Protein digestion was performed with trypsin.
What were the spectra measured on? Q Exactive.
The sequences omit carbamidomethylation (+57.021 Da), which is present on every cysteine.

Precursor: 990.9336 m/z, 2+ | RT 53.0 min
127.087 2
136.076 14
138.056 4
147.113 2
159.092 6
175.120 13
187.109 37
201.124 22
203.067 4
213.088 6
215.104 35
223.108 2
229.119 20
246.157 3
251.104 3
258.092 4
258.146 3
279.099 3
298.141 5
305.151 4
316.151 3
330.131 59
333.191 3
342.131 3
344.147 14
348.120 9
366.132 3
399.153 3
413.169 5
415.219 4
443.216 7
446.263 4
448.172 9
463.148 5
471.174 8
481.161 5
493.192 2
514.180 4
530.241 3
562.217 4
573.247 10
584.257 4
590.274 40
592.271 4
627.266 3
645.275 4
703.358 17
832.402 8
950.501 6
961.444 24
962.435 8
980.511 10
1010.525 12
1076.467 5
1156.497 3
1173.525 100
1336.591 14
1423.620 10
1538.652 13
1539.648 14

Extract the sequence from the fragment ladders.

Since the precursor at m/z 990.9336 has charge 2+, its neutral mass is 1979.853 Da.

The y series goes from the C-terminus, and its starting value is water plus a proton (19.018):
y1 175.120: +156.102 = R
y2 246.157: +71.037 = A
y3 333.191: +87.034 = S
y5 590.274: +257.083 = a gap (could be C(+57.02) + P, or E + Q, in either order)
y6 703.358: +113.084 = L/I
y7 832.402: +129.044 = E
y8 961.444: +129.042 = E
y9 1076.467: +115.023 = D
y10 1173.525: +97.058 = P
y11 1336.591: +163.066 = Y
y12 1423.620: +87.029 = S
y13 1538.652: +115.032 = D
Last y ion to whole peptide (MH+): 442.21 = a gap, not read here

From the N-terminus, the b series, with one proton (1.007) as its origin:
b2 215.104: +214.097 = a gap (could be D + V, in either order)
b3 330.131: +115.027 = D
b4 443.216: +113.085 = L/I
b6 645.275: +202.059 = a gap (could be A + M, or D + S, in either order)

Combined: [gap 214.097]DLDSYPDEEL[gap 257.083]SAR. These steps give only the mass of each gap. Any L could be I.

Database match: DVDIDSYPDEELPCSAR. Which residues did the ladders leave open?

DV accounts for the 214.097 gap (calc. 214.095).
PC[Carbamidomethyl] accounts for the 257.083 gap (calc. 257.083).
Total: 1979.842 Da calculated, 1979.853 Da from the precursor.

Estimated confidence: almost certain, 99%
Explained peaks: {"Y immonium": 136.076, "y1": 175.120, "a2": 187.109, "int(DI-CO)": 201.124, "int(DS)": 203.067, "int(PD)": 213.088, "b2": 215.104, "int(SY-CO)": 223.108, "int(DI)": 229.119, "y2": 246.157, "int(SY)": 251.104, "int(PC)": 258.092, "int(IDS-H2O)": 298.141, "int(IDS)": 316.151, "b3": 330.131, "y3": 333.191, "int(PDE)": 342.131, "int(DID)": 344.147, "int(DSY-H2O)": 348.120, "int(DSY)": 366.132, "a4": 415.219, "b4": 443.216, "int(PDEE)": 471.174, "y5-NH3": 573.247, "int(PDEEL)": 584.257, "y5": 590.274, "b6-H2O": 627.266, "b6": 645.275, "y6": 703.358, "y7": 832.402, "y8": 961.444, "y9": 1076.467, "y10-NH3": 1156.497, "y10": 1173.525, "y11": 1336.591, "y12": 1423.620, "y13": 1538.652, "y13 iso1": 1539.648}